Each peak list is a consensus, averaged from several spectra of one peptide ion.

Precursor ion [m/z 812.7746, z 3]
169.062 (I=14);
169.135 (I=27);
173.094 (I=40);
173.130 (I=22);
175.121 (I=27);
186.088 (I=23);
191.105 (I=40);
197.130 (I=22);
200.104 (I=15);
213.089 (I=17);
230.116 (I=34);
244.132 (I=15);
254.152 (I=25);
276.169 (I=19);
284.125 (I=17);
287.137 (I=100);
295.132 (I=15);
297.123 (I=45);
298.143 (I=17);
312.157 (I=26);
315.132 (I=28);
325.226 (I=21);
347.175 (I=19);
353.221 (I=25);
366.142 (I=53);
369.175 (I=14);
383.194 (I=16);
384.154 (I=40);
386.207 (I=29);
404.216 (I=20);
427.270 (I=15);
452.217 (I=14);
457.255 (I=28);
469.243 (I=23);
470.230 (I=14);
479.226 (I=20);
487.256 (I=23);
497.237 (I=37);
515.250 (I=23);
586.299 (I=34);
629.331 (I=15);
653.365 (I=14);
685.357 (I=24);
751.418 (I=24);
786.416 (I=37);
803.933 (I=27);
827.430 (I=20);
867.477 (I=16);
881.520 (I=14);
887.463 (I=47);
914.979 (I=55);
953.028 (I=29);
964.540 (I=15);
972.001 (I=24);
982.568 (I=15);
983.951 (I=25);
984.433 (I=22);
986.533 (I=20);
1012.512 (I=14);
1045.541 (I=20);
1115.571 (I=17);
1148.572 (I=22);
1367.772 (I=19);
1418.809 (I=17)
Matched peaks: 191.105 is y2, 404.216 is y5, 315.132 is b3, 515.250 is b5, 173.094 is y2-H2O, 230.116 is y3-H2O, 386.207 is y5-H2O, 487.256 is y6-H2O, 1367.772 is y14-NH3, 953.028 is y20-NH3(2+), 169.062 is b2-H2O, 297.123 is b3-H2O, 384.154 is b4-H2O, 497.237 is b5-H2O, 287.137 is a3, 254.152 is internal-PVG, 353.221 is internal-PVGV
Rank 1: EGQSLPVGVGQPTLKVNNLTVGGTA 0.60

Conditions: The sample material stems from Escherichia coli. Frag. method: HCD.